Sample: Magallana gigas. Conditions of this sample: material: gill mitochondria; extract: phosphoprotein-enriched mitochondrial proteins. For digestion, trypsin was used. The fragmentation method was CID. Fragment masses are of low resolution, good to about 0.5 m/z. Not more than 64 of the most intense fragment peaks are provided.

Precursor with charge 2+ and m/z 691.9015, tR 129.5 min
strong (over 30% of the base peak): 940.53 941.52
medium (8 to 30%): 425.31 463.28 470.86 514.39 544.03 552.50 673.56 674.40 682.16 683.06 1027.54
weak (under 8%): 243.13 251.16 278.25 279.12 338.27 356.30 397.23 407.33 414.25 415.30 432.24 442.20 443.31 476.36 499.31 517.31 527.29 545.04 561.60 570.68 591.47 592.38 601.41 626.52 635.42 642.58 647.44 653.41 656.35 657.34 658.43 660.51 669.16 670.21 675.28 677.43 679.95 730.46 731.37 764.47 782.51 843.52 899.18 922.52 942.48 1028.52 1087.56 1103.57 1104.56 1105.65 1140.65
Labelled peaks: 940.53 y8 | 941.52 y8 iso1 | 470.86 y8++ | 1027.54 y9 | 683.06 p-H2O++ | 425.31 b4-H2O | 514.39 y9++ | 730.46 y6 | 601.41 y5 | 443.31 b4 | 1140.65 y10 | 1028.52 y9 iso1 | 1087.56 b10-H2O | 843.52 y7 | 764.47 b7-H2O | 243.13 b2 | 356.30 b3 | 782.51 b7 | 278.25 y2 | 922.52 y8-H2O | 635.42 b6-H2O | 731.37 y6 iso1 | 338.27 b3-H2O | 653.41 b6
Putative peptide: ELLSPIEPLIMK (near certain)
Chemical formula: C64H111N13O18S; Theoretical neutral mass: 1381.7891 Da; Precursor mass error: -0.5 ppm; Matched intensity: 57%; Bonds covered: 7 of 11